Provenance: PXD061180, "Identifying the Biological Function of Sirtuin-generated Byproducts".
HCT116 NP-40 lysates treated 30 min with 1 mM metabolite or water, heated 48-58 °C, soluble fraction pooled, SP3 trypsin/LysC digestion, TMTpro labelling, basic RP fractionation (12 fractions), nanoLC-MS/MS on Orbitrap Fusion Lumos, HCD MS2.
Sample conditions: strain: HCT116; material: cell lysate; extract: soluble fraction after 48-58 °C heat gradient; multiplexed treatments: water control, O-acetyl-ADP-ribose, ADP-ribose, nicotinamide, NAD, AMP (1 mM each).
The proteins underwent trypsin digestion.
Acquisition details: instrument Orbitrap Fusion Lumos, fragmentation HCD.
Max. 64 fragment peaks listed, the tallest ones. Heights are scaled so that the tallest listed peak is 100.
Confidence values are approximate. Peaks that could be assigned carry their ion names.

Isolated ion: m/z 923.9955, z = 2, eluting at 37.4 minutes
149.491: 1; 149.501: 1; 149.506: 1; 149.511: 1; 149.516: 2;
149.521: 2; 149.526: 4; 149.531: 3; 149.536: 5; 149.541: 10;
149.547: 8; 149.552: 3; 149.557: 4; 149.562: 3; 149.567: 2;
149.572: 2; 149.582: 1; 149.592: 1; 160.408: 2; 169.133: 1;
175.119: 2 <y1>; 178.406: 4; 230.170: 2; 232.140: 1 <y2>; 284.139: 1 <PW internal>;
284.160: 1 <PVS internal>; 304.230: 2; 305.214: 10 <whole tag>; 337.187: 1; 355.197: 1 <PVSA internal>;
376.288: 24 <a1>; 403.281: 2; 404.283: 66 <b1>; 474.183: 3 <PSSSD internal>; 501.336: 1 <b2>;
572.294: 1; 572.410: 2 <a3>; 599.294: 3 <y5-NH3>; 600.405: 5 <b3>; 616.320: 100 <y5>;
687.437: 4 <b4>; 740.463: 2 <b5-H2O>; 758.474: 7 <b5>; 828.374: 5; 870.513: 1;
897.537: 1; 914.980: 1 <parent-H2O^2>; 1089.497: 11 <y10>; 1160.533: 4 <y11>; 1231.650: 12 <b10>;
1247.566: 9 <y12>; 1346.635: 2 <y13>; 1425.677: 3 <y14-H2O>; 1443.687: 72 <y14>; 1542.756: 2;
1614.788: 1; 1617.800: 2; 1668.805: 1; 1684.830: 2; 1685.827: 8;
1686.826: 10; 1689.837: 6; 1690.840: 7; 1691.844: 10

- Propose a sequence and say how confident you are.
  1. (+304.21)-VPVSAPSSSDPWTGR [fairly high, 90%]

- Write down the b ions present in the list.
  b1, b2, b3, b4, b5 and b10.

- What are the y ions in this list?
  y1, y2, y5, y10, y11, y12, y13 and y14.